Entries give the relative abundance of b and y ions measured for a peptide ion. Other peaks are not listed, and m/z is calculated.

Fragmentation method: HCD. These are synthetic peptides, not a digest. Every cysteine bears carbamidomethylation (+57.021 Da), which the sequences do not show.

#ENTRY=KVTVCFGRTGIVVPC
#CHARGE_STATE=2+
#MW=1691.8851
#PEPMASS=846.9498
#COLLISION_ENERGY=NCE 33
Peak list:
- 179.048 [29] = y1
- 228.171 [3] = b2
- 276.101 [100] = y2
- 329.218 [2] = b3
- 375.170 [6] = y3
- 428.287 [2] = b4
- 553.792 [6] = b10(2+)
- 588.317 [1] = b5
- 610.334 [16] = b11(2+)
- 659.869 [18] = b12(2+)
- 709.403 [5] = b13(2+)
- 948.508 [1] = b8
- 958.514 [3] = y9
- 1105.582 [3] = y10
- 1106.578 [3] = b10
- 1219.662 [4] = b11
- 1265.613 [7] = y11
- 1318.730 [10] = b12
- 1364.681 [4] = y12
- 1417.798 [19] = b13
- 1465.729 [9] = y13
- 1564.797 [2] = y14

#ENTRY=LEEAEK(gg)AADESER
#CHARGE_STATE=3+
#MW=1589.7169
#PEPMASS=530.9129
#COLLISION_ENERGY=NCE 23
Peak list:
- 175.119 [2] = y1
- 243.134 [63] = b2
- 304.162 [2] = y2
- 318.135 [3] = y5(2+)
- 353.654 [5] = y6(2+)
- 372.177 [10] = b3
- 389.172 [3] = y7(2+)
- 391.194 [11] = y3
- 407.701 [6] = b6(2+)
- 443.214 [14] = b4
- 478.738 [9] = b8(2+)
- 510.241 [15] = y8(2+)
- 520.236 [15] = y4
- 536.251 [6] = b9(2+)
- 572.256 [13] = b5
- 574.763 [11] = y9(2+)
- 600.773 [2] = b10(2+)
- 610.281 [26] = y10(2+)
- 635.263 [37] = y5
- 644.289 [1] = b11(2+)
- 674.802 [100] = y11(2+)
- 706.300 [26] = y6
- 739.324 [30] = y12(2+)
- 777.337 [14] = y7
- 814.394 [2] = b6
- 885.431 [3] = b7
- 956.468 [1] = b8
- 1019.475 [1] = y8

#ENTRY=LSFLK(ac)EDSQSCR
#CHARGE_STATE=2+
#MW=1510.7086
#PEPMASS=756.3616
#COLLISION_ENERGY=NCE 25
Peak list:
- 175.119 [5] = y1
- 201.123 [5] = b2
- 335.150 [4] = y2
- 348.192 [21] = b3
- 422.182 [21] = y3
- 461.276 [5] = b4
- 526.227 [15] = y8(2+)
- 550.240 [14] = y4
- 582.769 [23] = y9(2+)
- 631.381 [17] = b5
- 637.272 [21] = y5
- 656.304 [66] = y10(2+)
- 699.820 [12] = y11(2+)
- 752.299 [41] = y6
- 875.451 [6] = b7
- 881.342 [100] = y7
- 1051.447 [81] = y8
- 1164.531 [33] = y9
- 1311.600 [4] = y10

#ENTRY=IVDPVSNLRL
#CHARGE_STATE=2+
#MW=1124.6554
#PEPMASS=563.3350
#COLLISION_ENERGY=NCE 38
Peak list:
- 213.160 [12] = b2
- 288.203 [2] = y2
- 328.187 [5] = b3
- 399.745 [9] = y7(2+)
- 401.287 [3] = y3
- 515.330 [4] = y4
- 602.362 [35] = y5
- 701.430 [15] = y6
- 798.483 [100] = y7
- 913.510 [31] = y8
- 1012.579 [5] = y9

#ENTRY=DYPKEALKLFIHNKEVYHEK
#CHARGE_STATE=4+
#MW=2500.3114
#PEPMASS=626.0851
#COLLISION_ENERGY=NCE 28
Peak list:
- 147.113 [9] = y1
- 279.098 [9] = b2
- 523.767 [9] = y8(2+)
- 562.310 [5] = y13(3+)
- 566.651 [5] = b14(3+)
- 592.296 [5] = y9(2+)
- 675.346 [5] = y5
- 709.397 [9] = y17(3+)
- 722.373 [14] = y11(2+)
- 741.748 [100] = y18(3+)
- 742.728 [18] = b18(3+)
- 778.915 [23] = y12(2+)
- 804.389 [9] = y6
- 817.409 [5] = b7
- 999.544 [9] = y16(2+)

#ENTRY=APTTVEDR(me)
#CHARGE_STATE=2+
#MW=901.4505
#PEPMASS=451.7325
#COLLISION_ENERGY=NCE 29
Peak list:
- 169.097 [24] = b2
- 189.135 [18] = y1
- 266.640 [1] = y4(2+)
- 270.145 [7] = b3
- 304.162 [7] = y2
- 317.164 [2] = y5(2+)
- 416.214 [75] = y7(2+)
- 433.204 [28] = y3
- 532.273 [42] = y4
- 633.320 [77] = y5
- 734.368 [100] = y6
- 831.421 [8] = y7

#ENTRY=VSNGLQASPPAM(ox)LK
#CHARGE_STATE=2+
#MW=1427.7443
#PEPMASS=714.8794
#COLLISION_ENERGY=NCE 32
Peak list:
- 147.113 [4] = y1
- 187.108 [4] = b2
- 260.197 [3] = y2
- 358.172 [13] = b4
- 407.232 [6] = y3
- 471.256 [7] = b5
- 478.269 [2] = y4
- 575.322 [13] = y5
- 599.315 [2] = b6
- 670.352 [3] = b7
- 672.375 [100] = y6
- 759.407 [41] = y7
- 830.444 [36] = y8
- 958.503 [25] = y9
- 1071.587 [5] = y10
- 1128.608 [6] = y11
- 1242.651 [1] = y12

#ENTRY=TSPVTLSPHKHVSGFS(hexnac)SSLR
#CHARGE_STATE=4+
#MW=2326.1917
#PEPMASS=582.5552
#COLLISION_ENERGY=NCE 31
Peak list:
- 175.119 [7] = y1
- 189.087 [100] = b2
- 642.857 [7] = b12(2+)
- 648.338 [18] = y16(3+)
- 686.372 [25] = b7
- 713.711 [30] = y18(3+)
- 752.378 [21] = y5
- 821.421 [9] = y13(2+)
- 864.937 [10] = y14(2+)
- 920.484 [48] = b9
- 921.479 [42] = y15(2+)
- 972.003 [59] = y16(2+)
- 1021.537 [7] = y17(2+)
- 1043.500 [26] = y8

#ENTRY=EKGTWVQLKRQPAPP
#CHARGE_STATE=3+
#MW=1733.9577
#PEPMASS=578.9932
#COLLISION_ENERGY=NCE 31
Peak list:
- 258.145 [3] = b2
- 315.166 [10] = b3
- 333.190 [10] = y6(2+)
- 397.238 [14] = y7(2+)
- 416.214 [7] = b4
- 453.780 [7] = y8(2+)
- 517.809 [17] = y9(2+)
- 535.803 [14] = b9(2+)
- 567.343 [45] = y10(2+)
- 602.293 [3] = b5
- 660.383 [24] = y11(2+)
- 665.373 [79] = y6
- 701.362 [7] = b6
- 710.907 [14] = y12(2+)
- 739.417 [100] = y13(2+)
- 793.468 [28] = y7
- 829.420 [10] = b7
- 906.552 [14] = y8
- 942.504 [17] = b8
- 1034.611 [10] = y9
- 1070.599 [10] = b9
- 1133.679 [3] = y10

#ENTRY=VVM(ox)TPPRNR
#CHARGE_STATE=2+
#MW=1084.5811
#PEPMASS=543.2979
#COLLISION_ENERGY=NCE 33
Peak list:
- 175.119 [43] = y1
- 199.144 [58] = b2
- 320.188 [99] = y5(2+)
- 346.180 [23] = b3
- 370.712 [37] = y6(2+)
- 444.229 [31] = y7(2+)
- 493.764 [50] = y8(2+)
- 639.369 [100] = y5
- 740.416 [47] = y6

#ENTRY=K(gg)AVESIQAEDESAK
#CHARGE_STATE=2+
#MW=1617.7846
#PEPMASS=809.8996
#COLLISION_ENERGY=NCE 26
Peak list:
- 147.113 [9] = y1
- 218.150 [4] = y2
- 305.182 [12] = y3
- 314.182 [45] = b2
- 413.251 [74] = b3
- 434.225 [17] = y4
- 542.293 [38] = b4
- 549.251 [19] = y5
- 629.325 [10] = b5
- 678.294 [15] = y6
- 701.328 [4] = b12(2+)
- 742.409 [26] = b6
- 749.331 [30] = y7
- 870.468 [12] = b7
- 877.390 [45] = y8
- 941.505 [10] = b8
- 990.474 [25] = y9
- 1070.548 [10] = b9
- 1077.506 [70] = y10
- 1185.575 [9] = b10
- 1206.548 [91] = y11
- 1305.617 [100] = y12
- 1314.617 [5] = b11
- 1376.654 [18] = y13

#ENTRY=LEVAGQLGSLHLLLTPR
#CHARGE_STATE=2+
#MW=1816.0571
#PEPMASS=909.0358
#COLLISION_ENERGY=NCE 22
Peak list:
- 175.119 [21] = y1
- 243.134 [25] = b2
- 272.172 [65] = y2
- 342.202 [15] = b3
- 373.219 [100] = y3
- 413.239 [11] = b4
- 486.303 [36] = y4
- 598.320 [29] = b6
- 599.388 [30] = y5
- 702.920 [24] = y13(2+)
- 711.404 [36] = b7
- 738.438 [30] = y14(2+)
- 787.972 [41] = y15(2+)
- 849.531 [41] = y7
- 855.457 [13] = b9
- 1049.647 [10] = y9
- 1106.668 [77] = y10
- 1218.684 [24] = b12
- 1219.752 [52] = y11
- 1331.768 [36] = b13
- 1404.832 [18] = y13
- 1444.852 [49] = b14
- 1475.869 [9] = y14
- 1545.900 [26] = b15

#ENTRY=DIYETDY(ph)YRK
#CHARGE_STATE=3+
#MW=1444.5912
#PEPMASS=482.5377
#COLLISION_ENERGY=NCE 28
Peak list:
- 147.113 [13] = y1
- 229.118 [15] = b2
- 355.157 [15] = y4(2+)
- 412.671 [3] = y5(2+)
- 463.194 [46] = y6(2+)
- 527.716 [27] = y7(2+)
- 609.247 [100] = y8(2+)
- 709.307 [17] = y4
- 824.334 [19] = y5
- 925.382 [50] = y6
- 1054.424 [3] = y7